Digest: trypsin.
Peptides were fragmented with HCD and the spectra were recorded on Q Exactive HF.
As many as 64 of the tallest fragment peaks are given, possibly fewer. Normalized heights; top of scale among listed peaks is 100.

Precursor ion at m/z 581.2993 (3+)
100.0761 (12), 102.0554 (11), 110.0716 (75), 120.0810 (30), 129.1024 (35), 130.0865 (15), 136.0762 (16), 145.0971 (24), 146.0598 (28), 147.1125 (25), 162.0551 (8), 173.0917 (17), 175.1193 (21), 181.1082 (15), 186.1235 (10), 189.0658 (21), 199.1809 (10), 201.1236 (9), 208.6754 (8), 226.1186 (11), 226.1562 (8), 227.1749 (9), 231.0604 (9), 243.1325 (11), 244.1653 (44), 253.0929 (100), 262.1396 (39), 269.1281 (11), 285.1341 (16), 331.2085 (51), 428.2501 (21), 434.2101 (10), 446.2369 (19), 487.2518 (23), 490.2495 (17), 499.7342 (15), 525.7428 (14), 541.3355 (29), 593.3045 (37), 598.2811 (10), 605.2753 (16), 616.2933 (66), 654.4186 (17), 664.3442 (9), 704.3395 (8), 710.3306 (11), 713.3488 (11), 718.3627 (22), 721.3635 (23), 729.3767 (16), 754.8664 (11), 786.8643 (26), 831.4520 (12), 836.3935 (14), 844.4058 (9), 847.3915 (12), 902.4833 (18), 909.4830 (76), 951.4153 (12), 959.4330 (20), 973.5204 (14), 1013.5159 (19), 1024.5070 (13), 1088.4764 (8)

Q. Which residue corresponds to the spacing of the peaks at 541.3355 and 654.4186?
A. That is a gap of 113.0831, so it matches leucine or isoleucine (L/I) (residue mass 113.0841).

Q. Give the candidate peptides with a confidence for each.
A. GKEILIEDDIEDQPK
Confidence: confident, 99%

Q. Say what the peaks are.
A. 102.0554 Imm-E | 129.1024 y(1)-H2O | 130.0865 y(1)-NH3 | 147.1125 y(1) | 186.1235 b(2) | 226.1562 y(2)-H2O | 244.1653 y(2) | 428.2501 b(4) | 487.2518 y(4) | 541.3355 b(5) | 598.2811 y(5)-H2O | 616.2933 y(5) | 654.4186 b(6) | 729.3767 y(6) | 844.4058 y(7) | 959.4330 y(8) | 1013.5159 b(9) | 1088.4764 y(9)
Looks chimeric with: ATM[Oxidation]EDAHAAILDLDDK (3+), giving 173.0917 b(2) | 262.1396 y(2) | 490.2495 y(4) | 605.2753 y(5) | 718.3627 y(6) | 902.4833 y(8) | 973.5204 y(9)